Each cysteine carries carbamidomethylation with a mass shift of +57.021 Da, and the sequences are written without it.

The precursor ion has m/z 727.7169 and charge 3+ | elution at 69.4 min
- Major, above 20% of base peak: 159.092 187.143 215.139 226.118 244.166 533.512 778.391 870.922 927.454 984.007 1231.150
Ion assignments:
immonium W	159.09
a2	187.14
b2	215.14
y2	244.17
y14(2+)	870.92
y16(2+)	984.01
Rank 1: TLIIWNLTRDEQAYGYPK - 60%

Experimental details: Species: Aspergillus brasiliensis CBS 101740. Experimental condition: strain: CBS 101740; material: conidia; treatment: untreated control; dose: 0 J/cm2. Digest: trypsin. Run on Q Exactive HF.